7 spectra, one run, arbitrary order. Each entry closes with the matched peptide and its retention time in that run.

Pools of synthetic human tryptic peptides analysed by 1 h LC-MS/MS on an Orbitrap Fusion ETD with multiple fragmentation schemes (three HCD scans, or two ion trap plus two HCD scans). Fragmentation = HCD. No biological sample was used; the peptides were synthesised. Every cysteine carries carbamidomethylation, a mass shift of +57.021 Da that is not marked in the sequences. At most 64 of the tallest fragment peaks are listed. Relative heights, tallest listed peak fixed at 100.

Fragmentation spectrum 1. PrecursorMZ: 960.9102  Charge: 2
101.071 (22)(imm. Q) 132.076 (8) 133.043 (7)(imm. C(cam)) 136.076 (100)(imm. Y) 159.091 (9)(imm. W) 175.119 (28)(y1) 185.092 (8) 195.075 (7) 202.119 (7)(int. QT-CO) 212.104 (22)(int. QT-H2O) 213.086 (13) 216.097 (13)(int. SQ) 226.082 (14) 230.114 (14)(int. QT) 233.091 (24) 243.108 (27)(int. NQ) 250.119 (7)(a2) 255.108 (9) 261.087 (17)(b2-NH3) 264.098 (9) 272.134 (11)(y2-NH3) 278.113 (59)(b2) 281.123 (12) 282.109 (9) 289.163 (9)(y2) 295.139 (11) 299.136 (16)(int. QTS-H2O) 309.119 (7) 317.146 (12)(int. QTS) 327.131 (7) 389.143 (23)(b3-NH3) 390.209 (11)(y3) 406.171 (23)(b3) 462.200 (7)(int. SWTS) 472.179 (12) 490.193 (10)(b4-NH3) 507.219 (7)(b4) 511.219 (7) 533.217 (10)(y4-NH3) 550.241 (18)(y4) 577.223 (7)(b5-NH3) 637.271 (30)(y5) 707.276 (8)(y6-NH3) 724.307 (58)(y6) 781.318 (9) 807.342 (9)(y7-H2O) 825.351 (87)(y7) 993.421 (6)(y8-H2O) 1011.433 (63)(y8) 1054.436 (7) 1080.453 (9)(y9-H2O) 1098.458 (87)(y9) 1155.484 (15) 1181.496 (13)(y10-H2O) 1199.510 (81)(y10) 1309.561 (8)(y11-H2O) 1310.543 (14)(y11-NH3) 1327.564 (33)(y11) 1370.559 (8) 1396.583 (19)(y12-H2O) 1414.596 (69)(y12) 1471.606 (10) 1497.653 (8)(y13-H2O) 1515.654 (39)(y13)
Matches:
1. YNQTSQTSWTSSCTNR (confidence 99%)
RT: 23.5 min

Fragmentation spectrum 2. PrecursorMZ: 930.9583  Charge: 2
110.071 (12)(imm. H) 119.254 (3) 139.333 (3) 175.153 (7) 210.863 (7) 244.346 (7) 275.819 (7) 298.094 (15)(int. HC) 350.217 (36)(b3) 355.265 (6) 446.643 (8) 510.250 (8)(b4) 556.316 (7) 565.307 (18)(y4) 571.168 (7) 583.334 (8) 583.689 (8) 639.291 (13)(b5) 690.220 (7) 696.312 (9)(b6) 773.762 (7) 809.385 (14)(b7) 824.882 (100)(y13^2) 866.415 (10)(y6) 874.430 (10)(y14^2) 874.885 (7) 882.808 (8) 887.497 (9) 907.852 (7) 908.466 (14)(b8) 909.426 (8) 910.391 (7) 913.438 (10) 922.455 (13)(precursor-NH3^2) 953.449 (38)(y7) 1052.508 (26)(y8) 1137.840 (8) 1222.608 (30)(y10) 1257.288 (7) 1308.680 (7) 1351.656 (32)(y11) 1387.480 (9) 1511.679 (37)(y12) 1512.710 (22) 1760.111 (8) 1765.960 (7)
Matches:
1. IVHCEGIVSWDNLYR (confidence 99%)
RT: 42.1 min

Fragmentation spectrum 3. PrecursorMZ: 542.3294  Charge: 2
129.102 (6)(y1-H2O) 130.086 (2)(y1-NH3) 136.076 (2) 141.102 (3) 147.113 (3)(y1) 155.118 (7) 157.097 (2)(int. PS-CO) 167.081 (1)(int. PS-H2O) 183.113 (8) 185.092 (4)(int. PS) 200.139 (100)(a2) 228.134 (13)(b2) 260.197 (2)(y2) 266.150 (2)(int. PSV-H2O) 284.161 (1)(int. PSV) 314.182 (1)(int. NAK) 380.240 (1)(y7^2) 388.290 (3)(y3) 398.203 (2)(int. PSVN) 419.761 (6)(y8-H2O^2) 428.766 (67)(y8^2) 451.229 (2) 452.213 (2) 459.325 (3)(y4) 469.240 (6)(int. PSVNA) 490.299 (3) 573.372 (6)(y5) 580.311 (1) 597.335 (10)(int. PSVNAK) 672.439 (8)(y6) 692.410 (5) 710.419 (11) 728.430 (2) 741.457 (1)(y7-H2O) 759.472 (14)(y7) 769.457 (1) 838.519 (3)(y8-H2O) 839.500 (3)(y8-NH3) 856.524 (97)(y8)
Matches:
1. NIPSVNAKLK (confidence 99%)
RT: 26.0 min

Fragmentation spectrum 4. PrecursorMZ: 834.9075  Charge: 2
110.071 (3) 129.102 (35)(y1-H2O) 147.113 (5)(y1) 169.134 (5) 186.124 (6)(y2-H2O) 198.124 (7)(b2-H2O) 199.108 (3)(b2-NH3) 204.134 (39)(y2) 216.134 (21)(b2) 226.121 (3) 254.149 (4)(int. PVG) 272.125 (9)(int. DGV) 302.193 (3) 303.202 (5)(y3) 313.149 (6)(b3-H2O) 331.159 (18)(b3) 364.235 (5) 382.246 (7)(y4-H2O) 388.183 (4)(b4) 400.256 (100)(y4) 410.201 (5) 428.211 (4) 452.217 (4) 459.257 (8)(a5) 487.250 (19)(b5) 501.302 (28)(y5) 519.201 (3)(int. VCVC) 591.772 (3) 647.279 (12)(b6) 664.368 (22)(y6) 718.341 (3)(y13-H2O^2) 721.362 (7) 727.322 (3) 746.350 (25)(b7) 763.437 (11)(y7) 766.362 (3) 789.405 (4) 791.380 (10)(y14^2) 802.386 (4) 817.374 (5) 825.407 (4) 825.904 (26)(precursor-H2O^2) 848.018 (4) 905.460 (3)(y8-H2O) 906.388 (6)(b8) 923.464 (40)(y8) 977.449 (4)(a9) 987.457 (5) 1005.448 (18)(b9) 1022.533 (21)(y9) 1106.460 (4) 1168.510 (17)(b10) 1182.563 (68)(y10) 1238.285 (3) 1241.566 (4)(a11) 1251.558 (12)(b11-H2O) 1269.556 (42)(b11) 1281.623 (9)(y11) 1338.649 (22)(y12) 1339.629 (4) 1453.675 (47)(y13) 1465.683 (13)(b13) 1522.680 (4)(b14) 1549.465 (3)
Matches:
1. SKDGVCVCVYTPVGK (confidence 99%)
RT: 31.4 min

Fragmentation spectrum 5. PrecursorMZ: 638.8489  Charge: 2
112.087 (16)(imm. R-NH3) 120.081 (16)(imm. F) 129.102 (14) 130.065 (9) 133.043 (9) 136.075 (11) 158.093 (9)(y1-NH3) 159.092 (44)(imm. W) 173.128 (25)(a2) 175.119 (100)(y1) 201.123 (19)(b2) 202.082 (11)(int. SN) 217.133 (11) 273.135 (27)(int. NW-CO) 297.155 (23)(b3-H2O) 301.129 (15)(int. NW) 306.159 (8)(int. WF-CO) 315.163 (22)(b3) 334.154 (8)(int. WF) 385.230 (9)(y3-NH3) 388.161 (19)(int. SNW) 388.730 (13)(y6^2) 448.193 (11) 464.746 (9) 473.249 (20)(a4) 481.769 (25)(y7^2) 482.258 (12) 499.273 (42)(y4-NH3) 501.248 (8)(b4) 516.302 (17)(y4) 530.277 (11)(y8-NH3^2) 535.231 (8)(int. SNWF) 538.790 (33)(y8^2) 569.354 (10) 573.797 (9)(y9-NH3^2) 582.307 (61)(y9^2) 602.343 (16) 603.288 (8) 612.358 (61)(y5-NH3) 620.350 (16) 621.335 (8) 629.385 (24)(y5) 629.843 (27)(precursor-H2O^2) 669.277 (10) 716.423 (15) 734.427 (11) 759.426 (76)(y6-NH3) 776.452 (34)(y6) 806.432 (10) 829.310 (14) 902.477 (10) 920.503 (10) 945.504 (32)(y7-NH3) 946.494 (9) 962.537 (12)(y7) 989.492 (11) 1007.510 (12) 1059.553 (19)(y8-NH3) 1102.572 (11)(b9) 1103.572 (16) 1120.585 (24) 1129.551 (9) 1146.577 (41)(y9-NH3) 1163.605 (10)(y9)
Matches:
1. ISNWFINARR (confidence 99%)
RT: 36.2 min

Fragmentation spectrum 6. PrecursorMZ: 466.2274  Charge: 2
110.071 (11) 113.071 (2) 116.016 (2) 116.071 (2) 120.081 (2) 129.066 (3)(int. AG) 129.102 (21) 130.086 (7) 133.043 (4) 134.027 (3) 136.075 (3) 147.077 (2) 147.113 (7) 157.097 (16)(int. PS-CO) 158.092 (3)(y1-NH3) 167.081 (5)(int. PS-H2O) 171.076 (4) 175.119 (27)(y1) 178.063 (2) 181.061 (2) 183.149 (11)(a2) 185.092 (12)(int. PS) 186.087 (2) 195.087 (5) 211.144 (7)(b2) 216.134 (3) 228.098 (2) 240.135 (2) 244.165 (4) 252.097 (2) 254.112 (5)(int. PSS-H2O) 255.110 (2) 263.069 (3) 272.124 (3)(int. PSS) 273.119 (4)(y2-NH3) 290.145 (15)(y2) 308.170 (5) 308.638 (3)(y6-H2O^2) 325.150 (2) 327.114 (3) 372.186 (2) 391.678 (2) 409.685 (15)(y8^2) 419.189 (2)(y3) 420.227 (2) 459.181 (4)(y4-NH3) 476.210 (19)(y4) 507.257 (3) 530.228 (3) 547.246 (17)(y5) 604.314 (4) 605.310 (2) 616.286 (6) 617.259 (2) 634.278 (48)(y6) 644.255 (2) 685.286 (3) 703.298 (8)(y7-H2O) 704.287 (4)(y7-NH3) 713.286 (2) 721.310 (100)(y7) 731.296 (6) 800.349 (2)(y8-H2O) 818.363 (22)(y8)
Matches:
1. LPSSAGEDR (confidence 99%)
RT: 14.8 min

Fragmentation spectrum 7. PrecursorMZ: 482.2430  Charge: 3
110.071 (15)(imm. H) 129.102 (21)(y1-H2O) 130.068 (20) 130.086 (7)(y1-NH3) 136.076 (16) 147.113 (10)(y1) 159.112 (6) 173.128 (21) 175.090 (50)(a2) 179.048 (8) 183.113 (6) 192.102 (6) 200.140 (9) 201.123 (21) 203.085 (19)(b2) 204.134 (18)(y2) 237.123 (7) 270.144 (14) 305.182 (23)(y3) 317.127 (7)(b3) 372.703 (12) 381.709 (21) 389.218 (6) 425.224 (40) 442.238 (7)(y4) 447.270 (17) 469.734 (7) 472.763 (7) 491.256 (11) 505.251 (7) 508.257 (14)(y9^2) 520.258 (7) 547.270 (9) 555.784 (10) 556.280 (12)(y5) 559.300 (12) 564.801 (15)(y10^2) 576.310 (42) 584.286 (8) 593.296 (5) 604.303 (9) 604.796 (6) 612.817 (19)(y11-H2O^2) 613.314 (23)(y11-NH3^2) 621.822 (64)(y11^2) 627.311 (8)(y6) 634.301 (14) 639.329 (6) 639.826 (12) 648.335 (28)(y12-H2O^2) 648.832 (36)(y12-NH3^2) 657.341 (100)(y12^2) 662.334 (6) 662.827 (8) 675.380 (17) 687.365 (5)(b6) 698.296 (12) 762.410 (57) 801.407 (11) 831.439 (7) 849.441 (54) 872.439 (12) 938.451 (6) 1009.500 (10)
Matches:
1. MANITRMANHTGK (confidence 99%)
RT: 19.6 min